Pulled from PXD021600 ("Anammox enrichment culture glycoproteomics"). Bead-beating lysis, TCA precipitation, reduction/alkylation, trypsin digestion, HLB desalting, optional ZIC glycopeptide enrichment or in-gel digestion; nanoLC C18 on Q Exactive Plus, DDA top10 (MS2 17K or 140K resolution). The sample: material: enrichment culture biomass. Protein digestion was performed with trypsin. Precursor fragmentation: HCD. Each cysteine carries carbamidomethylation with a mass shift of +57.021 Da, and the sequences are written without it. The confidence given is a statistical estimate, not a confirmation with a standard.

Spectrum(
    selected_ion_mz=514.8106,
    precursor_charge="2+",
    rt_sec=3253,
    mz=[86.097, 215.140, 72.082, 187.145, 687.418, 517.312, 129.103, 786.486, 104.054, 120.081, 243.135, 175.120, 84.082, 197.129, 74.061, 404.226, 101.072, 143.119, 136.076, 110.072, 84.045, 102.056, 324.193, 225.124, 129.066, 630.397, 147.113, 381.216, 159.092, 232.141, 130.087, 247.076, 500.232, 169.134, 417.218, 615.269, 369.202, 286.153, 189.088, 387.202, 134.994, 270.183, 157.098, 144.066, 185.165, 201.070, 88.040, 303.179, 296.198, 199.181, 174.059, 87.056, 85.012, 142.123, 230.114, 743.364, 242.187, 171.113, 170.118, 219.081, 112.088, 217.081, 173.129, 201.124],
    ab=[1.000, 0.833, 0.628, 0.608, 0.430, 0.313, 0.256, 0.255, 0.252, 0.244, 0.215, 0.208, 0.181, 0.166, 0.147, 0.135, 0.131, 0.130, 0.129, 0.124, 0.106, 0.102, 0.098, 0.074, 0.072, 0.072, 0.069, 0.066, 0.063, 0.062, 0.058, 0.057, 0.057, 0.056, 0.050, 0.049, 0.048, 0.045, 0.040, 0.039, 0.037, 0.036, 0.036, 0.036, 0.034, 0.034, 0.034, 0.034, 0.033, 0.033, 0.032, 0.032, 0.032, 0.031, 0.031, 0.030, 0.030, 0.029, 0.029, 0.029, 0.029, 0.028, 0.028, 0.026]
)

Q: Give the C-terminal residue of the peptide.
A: Arginine (R).

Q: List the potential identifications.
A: {"EIVGILTQR": "firm, 99%"}

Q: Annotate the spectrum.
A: 72.082 Imm-V, 74.061 Imm-T, 84.045 Imm-E-H2O, 86.097 Imm-L/I, 101.072 Imm-Q, 102.056 a1, 112.088 Imm-R-NH3, 129.103 internal VG-CO, 143.119 internal GI-CO, 157.098 internal VG, 171.113 internal GI, 175.120 y1, 215.140 a2, 225.124 b2-H2O, 230.114 internal TQ, 243.135 b2, 270.183 internal IVG, 286.153 y2-NH3, 303.179 y2, 324.193 b3-H2O, 381.216 b4-H2O, 387.202 y3-NH3, 404.226 y3, 517.312 y4, 630.397 y5, 687.418 y6, 786.486 y7

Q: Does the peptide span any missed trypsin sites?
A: None present.

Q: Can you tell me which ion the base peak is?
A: The signal at m/z 86.097 is annotated Imm-L/I: the immonium ion of leucine or isoleucine.

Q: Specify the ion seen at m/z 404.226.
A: At m/z 404.226: y3, corresponding to the last 3 residues (TQR), charge 1+.